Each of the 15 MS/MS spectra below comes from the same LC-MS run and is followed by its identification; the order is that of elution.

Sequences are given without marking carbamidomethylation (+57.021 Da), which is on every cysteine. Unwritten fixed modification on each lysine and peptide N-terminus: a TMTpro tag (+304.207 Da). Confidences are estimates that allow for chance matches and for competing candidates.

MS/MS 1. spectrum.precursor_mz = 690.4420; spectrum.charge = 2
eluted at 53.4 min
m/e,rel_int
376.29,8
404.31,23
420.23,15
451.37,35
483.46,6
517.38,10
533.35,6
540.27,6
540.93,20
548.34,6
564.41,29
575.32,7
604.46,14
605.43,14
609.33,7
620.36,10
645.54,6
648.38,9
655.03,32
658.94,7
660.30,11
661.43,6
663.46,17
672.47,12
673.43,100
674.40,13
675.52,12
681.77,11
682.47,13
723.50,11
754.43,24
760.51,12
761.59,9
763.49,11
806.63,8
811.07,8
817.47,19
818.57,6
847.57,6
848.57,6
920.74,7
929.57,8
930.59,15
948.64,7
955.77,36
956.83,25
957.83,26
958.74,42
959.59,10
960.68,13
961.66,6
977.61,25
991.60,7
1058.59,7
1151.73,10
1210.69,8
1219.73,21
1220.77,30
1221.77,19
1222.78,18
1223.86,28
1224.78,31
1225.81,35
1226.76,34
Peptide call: DISPVLK (prob. 0.85); DLSPVLK (prob. 0.05)
Marked peaks, taking the likeliest candidate:
m/z 420.23: b1+
m/z 451.37: y1+
m/z 533.35: b2+
m/z 564.41: y2+
m/z 620.36: b3+
m/z 645.54: y3-H2O+
m/z 663.46: y3+
m/z 681.77: precursor-H2O++
m/z 760.51: y4+
m/z 847.57: y5+
m/z 929.57: b6+
m/z 960.68: y6+
m/z 961.66: y6+ isotope

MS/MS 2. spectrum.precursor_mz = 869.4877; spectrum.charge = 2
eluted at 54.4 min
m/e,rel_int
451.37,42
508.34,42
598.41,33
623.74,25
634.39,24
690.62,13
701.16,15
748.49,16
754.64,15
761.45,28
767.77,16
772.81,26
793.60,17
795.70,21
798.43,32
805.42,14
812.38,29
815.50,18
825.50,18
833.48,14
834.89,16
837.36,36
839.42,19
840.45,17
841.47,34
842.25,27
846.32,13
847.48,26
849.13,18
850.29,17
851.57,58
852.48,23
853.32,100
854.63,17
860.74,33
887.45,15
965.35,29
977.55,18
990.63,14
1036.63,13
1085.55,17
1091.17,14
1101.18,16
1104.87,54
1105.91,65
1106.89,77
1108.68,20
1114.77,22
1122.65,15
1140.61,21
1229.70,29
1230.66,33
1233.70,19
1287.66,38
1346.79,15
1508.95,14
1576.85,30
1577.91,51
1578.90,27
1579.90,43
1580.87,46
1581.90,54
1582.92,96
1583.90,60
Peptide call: SLENQTYFK (prob. 0.90)
Marked peaks:
m/z 451.37: y1+
m/z 598.41: y2+
m/z 634.39: b3+
m/z 748.49: b4+
m/z 761.45: y3+
m/z 860.74: precursor-H2O++
m/z 977.55: b6+
m/z 990.63: y5+
m/z 1122.65: b7-H2O+
m/z 1140.61: b7+
m/z 1233.70: y7+
m/z 1287.66: b8+
m/z 1346.79: y8+

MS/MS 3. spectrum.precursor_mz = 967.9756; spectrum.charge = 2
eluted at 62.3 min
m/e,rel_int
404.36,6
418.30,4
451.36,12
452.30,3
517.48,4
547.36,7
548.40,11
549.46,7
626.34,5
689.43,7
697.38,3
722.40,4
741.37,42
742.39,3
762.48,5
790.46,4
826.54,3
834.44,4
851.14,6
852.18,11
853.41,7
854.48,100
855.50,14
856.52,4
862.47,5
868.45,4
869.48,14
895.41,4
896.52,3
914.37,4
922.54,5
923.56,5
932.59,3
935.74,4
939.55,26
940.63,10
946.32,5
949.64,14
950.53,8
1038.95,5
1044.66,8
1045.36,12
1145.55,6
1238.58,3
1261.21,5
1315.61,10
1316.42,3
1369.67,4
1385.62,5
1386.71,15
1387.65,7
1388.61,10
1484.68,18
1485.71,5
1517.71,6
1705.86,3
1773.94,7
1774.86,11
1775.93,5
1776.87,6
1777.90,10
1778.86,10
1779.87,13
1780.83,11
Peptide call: LEGWCCQMDK (prob. 0.90)
Marked peaks:
m/z 418.30: b1+
m/z 451.36: y1+
m/z 452.30: y1+ isotope
m/z 547.36: b2+
m/z 548.40: y2-H2O+
m/z 697.38: y3+
m/z 762.48: a4+
m/z 790.46: b4+
m/z 922.54: a5+
m/z 932.59: b5-H2O+
m/z 1145.55: y6+
m/z 1238.58: b7+
m/z 1369.67: b8+
m/z 1388.61: y8+
m/z 1484.68: b9+
m/z 1485.71: b9+ isotope
m/z 1517.71: y9+

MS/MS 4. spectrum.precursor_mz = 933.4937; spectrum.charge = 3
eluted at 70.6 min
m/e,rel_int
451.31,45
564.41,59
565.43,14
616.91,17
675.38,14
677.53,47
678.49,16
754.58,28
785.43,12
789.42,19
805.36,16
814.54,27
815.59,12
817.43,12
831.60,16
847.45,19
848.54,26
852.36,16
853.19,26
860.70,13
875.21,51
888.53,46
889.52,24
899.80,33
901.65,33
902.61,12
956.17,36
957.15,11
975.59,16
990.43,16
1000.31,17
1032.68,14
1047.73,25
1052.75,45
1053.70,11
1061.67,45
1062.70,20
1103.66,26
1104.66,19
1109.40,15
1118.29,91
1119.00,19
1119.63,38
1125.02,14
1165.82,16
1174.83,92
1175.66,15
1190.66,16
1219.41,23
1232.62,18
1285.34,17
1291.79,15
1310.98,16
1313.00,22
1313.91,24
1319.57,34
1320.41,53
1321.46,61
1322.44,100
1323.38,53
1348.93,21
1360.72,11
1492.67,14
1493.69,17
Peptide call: GPSENVSQEQFTASMSHLLK (prob. 0.99)
Marked peaks:
m/z 451.31: y1+
m/z 564.41: y2+
m/z 565.43: y2+ isotope
m/z 675.38: b4+
m/z 677.53: y3+
m/z 678.49: y3+ isotope
m/z 754.58: b11++
m/z 789.42: b5+
m/z 814.54: y4+
m/z 815.59: y4+ isotope
m/z 831.60: b13-H2O++
m/z 848.54: y12++
m/z 875.21: b14-H2O++
m/z 888.53: b6+
m/z 889.52: b6+ isotope
m/z 901.65: y5+
m/z 902.61: y5+ isotope
m/z 956.17: y14++
m/z 975.59: b7+
m/z 1032.68: y6+
m/z 1052.75: b17-H2O++
m/z 1061.67: b17++
m/z 1103.66: b8+
m/z 1104.66: b8+ isotope
m/z 1118.29: b18++
m/z 1119.63: y7+
m/z 1165.82: b19-H2O++
m/z 1174.83: b19++
m/z 1190.66: y8+
m/z 1219.41: y19++
m/z 1232.62: b9+
m/z 1291.79: y9+
m/z 1360.72: b10+

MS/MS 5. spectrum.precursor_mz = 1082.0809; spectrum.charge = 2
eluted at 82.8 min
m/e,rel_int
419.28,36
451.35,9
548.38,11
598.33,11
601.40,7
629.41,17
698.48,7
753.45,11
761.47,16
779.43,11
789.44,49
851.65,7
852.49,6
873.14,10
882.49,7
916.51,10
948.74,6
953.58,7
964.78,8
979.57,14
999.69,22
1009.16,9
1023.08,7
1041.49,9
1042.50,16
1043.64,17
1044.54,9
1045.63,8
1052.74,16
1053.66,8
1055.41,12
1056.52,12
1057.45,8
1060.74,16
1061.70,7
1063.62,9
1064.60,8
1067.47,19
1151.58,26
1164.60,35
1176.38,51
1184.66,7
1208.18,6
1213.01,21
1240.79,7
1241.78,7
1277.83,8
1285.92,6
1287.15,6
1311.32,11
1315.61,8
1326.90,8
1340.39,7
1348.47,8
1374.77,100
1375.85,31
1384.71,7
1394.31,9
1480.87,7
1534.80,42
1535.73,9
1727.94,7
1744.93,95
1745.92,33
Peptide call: NPLCPLGQTVQSELFR (prob. 0.99)
Marked peaks:
m/z 419.28: b1+
m/z 601.40: a3+
m/z 629.41: b3+
m/z 761.47: a4+
m/z 779.43: y6+
m/z 789.44: b4+
m/z 873.14: y15++
m/z 979.57: y8+
m/z 999.69: b6+
m/z 1164.60: y10+
m/z 1184.66: b8+
m/z 1277.83: y11+
m/z 1374.77: y12+
m/z 1375.85: y12+ isotope
m/z 1384.71: b10+
m/z 1534.80: y13+
m/z 1535.73: y13+ isotope
m/z 1727.94: y15-NH3+
m/z 1744.93: y15+
m/z 1745.92: y15+ isotope

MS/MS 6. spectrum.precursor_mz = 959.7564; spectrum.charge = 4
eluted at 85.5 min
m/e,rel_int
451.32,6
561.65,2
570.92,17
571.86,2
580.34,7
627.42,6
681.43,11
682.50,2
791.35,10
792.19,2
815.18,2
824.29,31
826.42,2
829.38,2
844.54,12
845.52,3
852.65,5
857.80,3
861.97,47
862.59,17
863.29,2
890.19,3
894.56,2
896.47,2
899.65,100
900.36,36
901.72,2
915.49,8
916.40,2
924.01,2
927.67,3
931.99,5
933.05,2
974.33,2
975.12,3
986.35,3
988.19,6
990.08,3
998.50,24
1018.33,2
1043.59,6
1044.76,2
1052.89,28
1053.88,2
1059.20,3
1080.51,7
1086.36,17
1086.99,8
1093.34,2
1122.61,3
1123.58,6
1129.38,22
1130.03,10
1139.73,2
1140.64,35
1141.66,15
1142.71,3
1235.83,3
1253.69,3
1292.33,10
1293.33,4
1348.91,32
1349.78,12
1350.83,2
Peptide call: DCFIIYQGHHGDVGAPIADVILPGAAYTEK (prob. 0.99)
Marked peaks:
m/z 451.32: y1+
m/z 570.92: y8++
m/z 627.42: y9++
m/z 681.43: y3+
m/z 682.50: y3+ isotope
m/z 791.35: b19+++ or y12++
m/z 824.29: b20+++
m/z 844.54: y4+
m/z 845.52: y4+ isotope
m/z 861.97: b21+++
m/z 899.65: b22+++
m/z 915.49: y5+
m/z 916.40: y5+ isotope
m/z 924.01: b13++
m/z 988.19: b15++
m/z 998.50: b26+++
m/z 1043.59: y7+
m/z 1044.76: y7+ isotope
m/z 1052.89: b27+++
m/z 1086.36: y28+++ or b28+++
m/z 1129.38: b29+++
m/z 1140.64: y8+
m/z 1141.66: y8+ isotope
m/z 1253.69: y9+
m/z 1292.33: b21++
m/z 1348.91: b22++

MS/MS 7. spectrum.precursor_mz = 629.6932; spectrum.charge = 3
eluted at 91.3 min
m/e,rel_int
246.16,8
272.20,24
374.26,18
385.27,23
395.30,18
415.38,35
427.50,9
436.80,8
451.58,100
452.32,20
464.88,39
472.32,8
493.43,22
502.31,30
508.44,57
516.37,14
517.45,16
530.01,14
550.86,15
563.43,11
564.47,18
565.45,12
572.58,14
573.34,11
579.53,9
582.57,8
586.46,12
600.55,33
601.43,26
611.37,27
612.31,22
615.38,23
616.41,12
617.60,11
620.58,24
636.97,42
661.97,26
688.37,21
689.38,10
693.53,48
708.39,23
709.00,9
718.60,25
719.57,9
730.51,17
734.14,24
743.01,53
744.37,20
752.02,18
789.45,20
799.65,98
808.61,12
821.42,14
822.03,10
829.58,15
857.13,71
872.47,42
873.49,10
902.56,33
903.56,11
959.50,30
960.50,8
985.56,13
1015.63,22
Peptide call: ELQNLIQELQQAR (prob. 0.99)
Marked peaks:
m/z 246.16: y2+
m/z 374.26: y3+
m/z 436.80: y7++
m/z 493.43: y8++
m/z 502.31: y4+
m/z 508.44: b6++
m/z 572.58: b7++
m/z 615.38: y5+
m/z 616.41: y5+ isotope
m/z 636.97: b8++
m/z 693.53: b9++
m/z 744.37: y6+
m/z 789.45: b4+
m/z 821.42: b11++
m/z 857.13: b12++
m/z 872.47: y7+
m/z 873.49: y7+ isotope
m/z 902.56: b5+
m/z 903.56: b5+ isotope
m/z 985.56: y8+
m/z 1015.63: b6+

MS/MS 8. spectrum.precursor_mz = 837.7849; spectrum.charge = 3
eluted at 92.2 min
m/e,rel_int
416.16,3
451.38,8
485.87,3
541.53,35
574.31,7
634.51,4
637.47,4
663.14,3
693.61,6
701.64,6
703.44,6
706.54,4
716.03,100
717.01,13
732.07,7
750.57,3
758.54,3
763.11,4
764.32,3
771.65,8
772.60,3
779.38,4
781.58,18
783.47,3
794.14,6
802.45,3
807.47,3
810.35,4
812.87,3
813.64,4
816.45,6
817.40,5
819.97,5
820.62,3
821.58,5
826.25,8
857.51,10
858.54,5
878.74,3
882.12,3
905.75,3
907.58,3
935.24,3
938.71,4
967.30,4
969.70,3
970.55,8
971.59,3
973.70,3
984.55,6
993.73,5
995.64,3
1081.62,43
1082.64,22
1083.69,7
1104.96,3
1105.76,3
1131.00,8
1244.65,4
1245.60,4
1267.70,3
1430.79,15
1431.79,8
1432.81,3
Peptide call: GEPLGVICNWPPALESALQR (prob. 0.99)
Marked peaks:
m/z 541.53: y10++
m/z 574.31: y5+
m/z 634.51: y11++
m/z 703.44: y6+
m/z 716.03: b10++
m/z 758.54: b5+
m/z 816.45: y7+
m/z 857.51: b6+
m/z 858.54: b6+ isotope
m/z 970.55: b7+
m/z 971.59: b7+ isotope
m/z 984.55: y9+
m/z 1081.62: y10+
m/z 1082.64: y10+ isotope
m/z 1244.65: b9+
m/z 1245.60: b9+ isotope
m/z 1267.70: y11+
m/z 1430.79: b10+
m/z 1431.79: b10+ isotope

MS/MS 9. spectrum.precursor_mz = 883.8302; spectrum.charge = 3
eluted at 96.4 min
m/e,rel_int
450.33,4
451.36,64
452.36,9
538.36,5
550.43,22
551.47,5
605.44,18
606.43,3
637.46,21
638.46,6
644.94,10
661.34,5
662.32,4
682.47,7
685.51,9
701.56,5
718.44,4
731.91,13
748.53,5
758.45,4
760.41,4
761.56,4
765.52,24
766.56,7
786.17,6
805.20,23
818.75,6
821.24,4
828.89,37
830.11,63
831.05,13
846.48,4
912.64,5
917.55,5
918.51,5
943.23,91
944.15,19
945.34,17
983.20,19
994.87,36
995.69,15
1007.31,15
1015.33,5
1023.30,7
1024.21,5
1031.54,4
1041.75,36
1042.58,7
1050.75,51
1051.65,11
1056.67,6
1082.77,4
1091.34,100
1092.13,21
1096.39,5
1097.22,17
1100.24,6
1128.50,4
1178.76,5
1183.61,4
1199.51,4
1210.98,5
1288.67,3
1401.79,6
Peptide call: GQVEQANQELQELIQSVK (prob. 0.99)
Marked peaks:
m/z 451.36: y1+
m/z 452.36: y1+ isotope
m/z 550.43: y2+
m/z 551.47: y2+ isotope
m/z 637.46: y3+
m/z 638.46: y3+ isotope
m/z 644.94: b9++
m/z 718.44: b4+
m/z 748.53: y4-NH3+
m/z 765.52: y4+
m/z 766.56: y4+ isotope
m/z 830.11: b12++
m/z 846.48: b5+
m/z 917.55: b6+
m/z 943.23: b14++
m/z 1007.31: b15++
m/z 1031.54: b7+
m/z 1041.75: b16-H2O++
m/z 1050.75: b16++
m/z 1091.34: b17-H2O++
m/z 1100.24: b17++
m/z 1288.67: b9+
m/z 1401.79: b10+

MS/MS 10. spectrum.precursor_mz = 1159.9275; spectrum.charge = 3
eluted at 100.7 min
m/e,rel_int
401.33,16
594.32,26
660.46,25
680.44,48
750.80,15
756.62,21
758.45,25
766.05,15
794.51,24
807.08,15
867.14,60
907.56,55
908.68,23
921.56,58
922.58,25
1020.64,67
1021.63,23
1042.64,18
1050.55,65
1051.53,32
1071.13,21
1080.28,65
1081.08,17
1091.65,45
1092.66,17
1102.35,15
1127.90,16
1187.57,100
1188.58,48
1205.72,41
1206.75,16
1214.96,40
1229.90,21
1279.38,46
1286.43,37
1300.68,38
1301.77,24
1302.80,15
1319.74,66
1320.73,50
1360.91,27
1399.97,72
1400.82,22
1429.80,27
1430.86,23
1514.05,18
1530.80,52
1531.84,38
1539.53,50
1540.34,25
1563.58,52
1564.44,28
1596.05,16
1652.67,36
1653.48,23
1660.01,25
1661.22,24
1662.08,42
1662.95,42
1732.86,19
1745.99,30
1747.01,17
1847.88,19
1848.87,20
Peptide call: FLDGGLLANNPTLDAMTEIHEYNQDLIR (prob. 0.99)
Marked peaks:
m/z 401.33: y3+
m/z 594.32: y9++
m/z 660.46: b10++
m/z 680.44: b3+
m/z 758.45: y6+
m/z 766.05: y12++
m/z 794.51: b5+
m/z 867.14: y14++
m/z 907.56: b6+
m/z 908.68: b6+ isotope
m/z 921.56: y7+
m/z 922.58: y7+ isotope
m/z 1020.64: b7+
m/z 1021.63: b7+ isotope
m/z 1050.55: y8+
m/z 1051.53: y8+ isotope
m/z 1071.13: y18-H2O++
m/z 1080.28: y18++
m/z 1091.65: b8+
m/z 1092.66: b8+ isotope
m/z 1187.57: y9+
m/z 1188.58: y9+ isotope
m/z 1205.72: b9+
m/z 1206.75: b9+ isotope
m/z 1214.96: b20++
m/z 1229.90: y21++
m/z 1279.38: b21++
m/z 1286.43: y22++
m/z 1300.68: y10+
m/z 1319.74: b10+
m/z 1320.73: b10+ isotope
m/z 1360.91: b22++
m/z 1399.97: y25++
m/z 1429.80: y11+
m/z 1430.86: y11+ isotope
m/z 1514.05: y27++
m/z 1530.80: y12+
m/z 1531.84: y12+ isotope
m/z 1539.53: b25++
m/z 1596.05: b26++
m/z 1652.67: b27++
m/z 1732.86: y14+
m/z 1745.99: b14+
m/z 1747.01: b14+ isotope
m/z 1847.88: y15+
m/z 1848.87: y15+ isotope

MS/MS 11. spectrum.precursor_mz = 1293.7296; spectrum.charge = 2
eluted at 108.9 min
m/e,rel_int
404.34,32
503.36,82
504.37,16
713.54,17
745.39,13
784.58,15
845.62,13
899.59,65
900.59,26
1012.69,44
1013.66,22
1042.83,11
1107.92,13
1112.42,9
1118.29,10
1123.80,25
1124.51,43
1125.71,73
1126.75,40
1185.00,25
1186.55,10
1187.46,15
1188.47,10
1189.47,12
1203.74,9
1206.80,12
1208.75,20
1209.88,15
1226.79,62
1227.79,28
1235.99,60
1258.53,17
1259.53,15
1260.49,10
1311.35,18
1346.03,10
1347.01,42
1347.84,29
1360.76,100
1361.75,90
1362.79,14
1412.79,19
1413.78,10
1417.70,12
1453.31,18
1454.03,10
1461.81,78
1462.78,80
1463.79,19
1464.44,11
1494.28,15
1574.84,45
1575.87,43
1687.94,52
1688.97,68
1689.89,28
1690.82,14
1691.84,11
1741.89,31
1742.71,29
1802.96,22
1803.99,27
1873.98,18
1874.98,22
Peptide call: VVPLADIITPNQFEAELLSGR (prob. 0.90)
Marked peaks:
m/z 404.34: b1+
m/z 503.36: b2+
m/z 504.37: b2+ isotope
m/z 713.54: b4+
m/z 745.39: y7+
m/z 784.58: b5+
m/z 899.59: b6+
m/z 900.59: b6+ isotope
m/z 1012.69: b7+
m/z 1013.66: b7+ isotope
m/z 1042.83: y19++
m/z 1125.71: b8+
m/z 1126.75: b8+ isotope
m/z 1208.75: b9-H2O+
m/z 1209.88: b9-H2O+ isotope
m/z 1226.79: b9+
m/z 1227.79: b9+ isotope
m/z 1360.76: y12+
m/z 1361.75: y12+ isotope
m/z 1461.81: y13+
m/z 1462.78: y13+ isotope
m/z 1574.84: y14+
m/z 1575.87: y14+ isotope
m/z 1687.94: y15+
m/z 1802.96: y16+
m/z 1803.99: y16+ isotope
m/z 1873.98: y17+
m/z 1874.98: y17+ isotope

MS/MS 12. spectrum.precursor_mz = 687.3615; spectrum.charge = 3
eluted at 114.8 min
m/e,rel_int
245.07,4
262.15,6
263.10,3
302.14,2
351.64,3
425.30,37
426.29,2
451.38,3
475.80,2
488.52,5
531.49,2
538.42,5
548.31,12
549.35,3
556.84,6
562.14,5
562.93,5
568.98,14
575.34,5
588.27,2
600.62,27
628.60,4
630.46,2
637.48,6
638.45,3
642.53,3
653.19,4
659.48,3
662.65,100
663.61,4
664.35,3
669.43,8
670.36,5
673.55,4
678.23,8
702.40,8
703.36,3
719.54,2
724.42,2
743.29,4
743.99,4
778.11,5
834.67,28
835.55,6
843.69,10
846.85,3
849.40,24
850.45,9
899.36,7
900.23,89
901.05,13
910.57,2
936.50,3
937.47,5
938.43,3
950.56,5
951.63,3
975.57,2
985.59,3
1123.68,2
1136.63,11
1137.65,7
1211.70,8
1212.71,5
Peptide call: GADPGM[Oxidation]PEPTVLSLLWG (prob. 0.90)
Marked peaks:
m/z 262.15: y2+
m/z 425.30: b6++
m/z 538.42: b8++
m/z 548.31: b3+
m/z 549.35: b3+ isotope
m/z 575.34: y5+
m/z 702.40: b5+
m/z 703.36: b5+ isotope
m/z 834.67: b14-H2O++
m/z 843.69: b14++
m/z 849.40: b6+
m/z 850.45: b6+ isotope
m/z 900.23: b15++
m/z 985.59: y9+
m/z 1211.70: y11+
m/z 1212.71: y11+ isotope

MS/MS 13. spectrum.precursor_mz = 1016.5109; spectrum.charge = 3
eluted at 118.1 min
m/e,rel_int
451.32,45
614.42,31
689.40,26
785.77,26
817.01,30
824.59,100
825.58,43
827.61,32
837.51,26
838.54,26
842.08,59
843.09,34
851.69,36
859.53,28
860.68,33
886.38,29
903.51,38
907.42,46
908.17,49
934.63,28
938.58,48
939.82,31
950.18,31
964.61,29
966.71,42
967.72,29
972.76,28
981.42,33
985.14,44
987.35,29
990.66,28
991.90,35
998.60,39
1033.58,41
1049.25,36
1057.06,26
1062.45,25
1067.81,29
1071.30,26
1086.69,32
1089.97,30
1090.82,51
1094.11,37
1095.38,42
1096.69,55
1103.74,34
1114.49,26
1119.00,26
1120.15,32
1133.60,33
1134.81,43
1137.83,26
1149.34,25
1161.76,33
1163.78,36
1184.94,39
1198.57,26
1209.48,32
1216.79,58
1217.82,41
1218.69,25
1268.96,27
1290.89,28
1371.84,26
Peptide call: FVFEWDASEDTSIDYNPLYK (prob. 0.90)
Marked peaks:
m/z 451.32: y1+
m/z 614.42: y2+
m/z 824.59: y4+
m/z 825.58: y4+ isotope
m/z 827.61: b4+
m/z 938.58: y5+
m/z 1103.74: b16-H2O++
m/z 1198.57: y7-H2O+
m/z 1216.79: y7+

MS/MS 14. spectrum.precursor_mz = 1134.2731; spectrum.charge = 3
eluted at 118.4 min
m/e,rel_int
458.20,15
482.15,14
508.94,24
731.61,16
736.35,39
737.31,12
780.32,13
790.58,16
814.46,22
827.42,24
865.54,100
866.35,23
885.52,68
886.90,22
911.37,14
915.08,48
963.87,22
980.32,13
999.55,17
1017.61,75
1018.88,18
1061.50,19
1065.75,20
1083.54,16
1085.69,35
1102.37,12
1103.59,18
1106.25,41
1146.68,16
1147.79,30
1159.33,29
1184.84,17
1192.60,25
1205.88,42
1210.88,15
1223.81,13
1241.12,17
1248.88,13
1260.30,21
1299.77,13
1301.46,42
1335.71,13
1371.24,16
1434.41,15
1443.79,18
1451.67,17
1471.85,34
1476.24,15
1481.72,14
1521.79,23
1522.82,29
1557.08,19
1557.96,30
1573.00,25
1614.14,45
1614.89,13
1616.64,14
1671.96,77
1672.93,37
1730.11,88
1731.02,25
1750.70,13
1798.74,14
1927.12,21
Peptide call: AWDLAGVEPDITVPM[Oxidation]SEALSIAQDIVALR (prob. 0.90)
Marked peaks:
m/z 790.58: b4+
m/z 814.46: y7+
m/z 865.54: y16++
m/z 885.52: y8+
m/z 915.08: y17++
m/z 999.55: b7-H2O+
m/z 1017.61: b7+
m/z 1085.69: y10+
m/z 1102.37: b18++
m/z 1146.68: b8+
m/z 1192.60: y22++
m/z 1471.85: b11+
m/z 1521.79: b26++
m/z 1573.00: b12+
m/z 1614.14: b28++
m/z 1614.89: y15-H2O+
m/z 1671.96: b13+
m/z 1672.93: b13+ isotope
m/z 1730.11: y16+
m/z 1731.02: y16+ isotope

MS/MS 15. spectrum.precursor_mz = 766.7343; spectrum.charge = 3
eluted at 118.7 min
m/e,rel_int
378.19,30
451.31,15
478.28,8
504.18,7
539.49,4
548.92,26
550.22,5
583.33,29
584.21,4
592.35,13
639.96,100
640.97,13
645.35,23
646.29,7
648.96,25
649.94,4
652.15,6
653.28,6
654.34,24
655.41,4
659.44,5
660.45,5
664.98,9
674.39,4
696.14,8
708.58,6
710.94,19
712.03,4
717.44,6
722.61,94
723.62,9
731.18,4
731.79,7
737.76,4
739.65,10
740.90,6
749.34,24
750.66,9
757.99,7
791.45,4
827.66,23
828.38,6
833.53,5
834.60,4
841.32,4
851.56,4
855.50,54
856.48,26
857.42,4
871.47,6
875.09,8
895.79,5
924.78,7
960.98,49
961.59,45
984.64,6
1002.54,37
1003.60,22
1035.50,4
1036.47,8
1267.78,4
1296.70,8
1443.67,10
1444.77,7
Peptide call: EEVESFASLFPLPGLPDF (prob. 0.90)
Marked peaks:
m/z 378.19: y3+
m/z 548.92: b7++
m/z 592.35: b8++
m/z 639.96: b9-H2O++
m/z 645.35: y6+
m/z 646.29: y6+ isotope
m/z 648.96: b9++
m/z 722.61: b10++
m/z 791.45: b4+
m/z 827.66: b12++
m/z 855.50: y8+
m/z 856.48: y8+ isotope
m/z 960.98: b15++
m/z 1002.54: y9+
m/z 1003.60: y9+ isotope
m/z 1296.70: b9+
m/z 1443.67: b10+
m/z 1444.77: b10+ isotope

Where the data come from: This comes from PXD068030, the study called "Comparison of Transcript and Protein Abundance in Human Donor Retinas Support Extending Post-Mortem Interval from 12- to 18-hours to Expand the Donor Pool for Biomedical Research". The origin of the sample is Homo sapiens. Experimental condition: material: retina (macular punch inferior to fovea); mixed in multiplex: post-mortem interval 12 h and 18 h, 7 donors; fraction: high pH fraction 29% acetonitrile. Cleavage enzyme: trypsin. The fragmentation method was CID, and the measurements were made on Orbitrap Eclipse. MS2 resolution: low (0.5 m/z tolerance).